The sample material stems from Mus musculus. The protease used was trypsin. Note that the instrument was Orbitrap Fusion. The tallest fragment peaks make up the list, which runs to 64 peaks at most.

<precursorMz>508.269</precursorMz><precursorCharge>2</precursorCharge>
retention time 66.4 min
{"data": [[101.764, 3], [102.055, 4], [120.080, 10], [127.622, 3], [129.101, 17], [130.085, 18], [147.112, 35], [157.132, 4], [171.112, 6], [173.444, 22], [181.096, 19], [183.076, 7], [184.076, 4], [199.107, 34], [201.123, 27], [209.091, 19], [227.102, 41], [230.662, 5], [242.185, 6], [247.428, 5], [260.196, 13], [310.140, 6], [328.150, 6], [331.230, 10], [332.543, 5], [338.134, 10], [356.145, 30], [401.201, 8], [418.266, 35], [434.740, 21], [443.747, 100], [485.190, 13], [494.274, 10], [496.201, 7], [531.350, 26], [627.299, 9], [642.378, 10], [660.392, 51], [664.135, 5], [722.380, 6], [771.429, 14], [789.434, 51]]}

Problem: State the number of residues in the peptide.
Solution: 9 residues in total.

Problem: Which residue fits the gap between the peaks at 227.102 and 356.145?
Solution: The residue matching the gap of 129.043 is glutamate (E), residue mass 129.043.

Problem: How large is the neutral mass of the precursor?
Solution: 1014.523 Da. Working: subtract the proton mass 1.00728 from the m/z, then multiply by 2.

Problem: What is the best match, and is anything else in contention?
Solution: (fo)-TPEELSAIK
Confidence: 0.85
Could also be: T(fo)PEELSAIK 0.05
Localization is not certain.

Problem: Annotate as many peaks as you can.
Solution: 443.747 (y(8)++); 660.392 (y(6)+); 789.434 (y(7)+); 227.102 (b(2)+); 418.266 (y(4)+); 147.112 (y(1)+); 199.107 (a(2)+); 356.145 (b(3)+); 201.123 (y(4)-NH3++); 531.350 (y(5)+); 434.740 (y(8)-H2O++); 209.091 (b(2)-H2O+); 130.085 (y(1)-NH3+); 129.101 (y(1)-H2O+); 771.429 (y(7)-H2O+); 260.196 (y(2)+); 485.190 (b(4)+); 331.230 (y(3)+); 642.378 (y(6)-H2O+); 338.134 (b(3)-H2O+); 627.299 (int PEELSA); 401.201 (int ELSA); 328.150 (a(3)+); 242.185 (y(2)-H2O+); 102.055 (a(1)+)